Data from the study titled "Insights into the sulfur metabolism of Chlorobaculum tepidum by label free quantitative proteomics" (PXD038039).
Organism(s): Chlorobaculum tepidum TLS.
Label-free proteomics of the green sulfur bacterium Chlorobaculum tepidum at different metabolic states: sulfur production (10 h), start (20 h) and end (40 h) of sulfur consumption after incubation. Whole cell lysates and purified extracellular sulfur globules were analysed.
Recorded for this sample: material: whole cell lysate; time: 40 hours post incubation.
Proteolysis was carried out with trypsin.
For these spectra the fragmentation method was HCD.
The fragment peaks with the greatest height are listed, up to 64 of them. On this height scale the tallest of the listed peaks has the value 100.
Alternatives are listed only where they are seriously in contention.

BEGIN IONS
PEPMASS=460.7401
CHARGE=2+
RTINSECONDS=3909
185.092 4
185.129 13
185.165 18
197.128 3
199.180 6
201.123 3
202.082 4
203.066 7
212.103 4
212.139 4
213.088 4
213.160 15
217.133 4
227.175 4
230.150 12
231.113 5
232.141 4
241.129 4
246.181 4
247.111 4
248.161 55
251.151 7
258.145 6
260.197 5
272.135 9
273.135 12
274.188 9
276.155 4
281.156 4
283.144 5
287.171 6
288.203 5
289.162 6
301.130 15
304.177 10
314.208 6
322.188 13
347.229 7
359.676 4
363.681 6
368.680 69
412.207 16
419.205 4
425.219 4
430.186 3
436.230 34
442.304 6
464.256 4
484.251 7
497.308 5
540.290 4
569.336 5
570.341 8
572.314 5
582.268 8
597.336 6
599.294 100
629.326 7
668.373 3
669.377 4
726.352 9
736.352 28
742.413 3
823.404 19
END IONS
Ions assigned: 599.294 = y(4); 368.680 = y(5)(2+); 436.230 = y(3); 736.352 = y(5); 301.130 = internal HY; 185.129 = b(2); 322.188 = b(3); 273.135 = internal HY-28; 304.177 = b(3)-18; 272.135 = y(2)-17; 582.268 = y(4)-17; 251.151 = internal LH; 289.162 = y(2); 425.219 = y(6)(2+); 419.205 = y(3)-17
Plausible peptides: {"ALHYFNR": "99%"}
Chemical formula: C43H61N13O10; Calculated monoisotopic mass: 919.4664 Da; Precursor error: -0.9 ppm; Intensity explained: 49%; Backbone bonds with an ion: 5 of 6; Protein: DUF3856 domain-containing protein (CT2138, Q8KAL8); Position in protein: 82-88; Measured neutral mass: 919.466 Da; Residues whose order the peaks leave open: N6-R7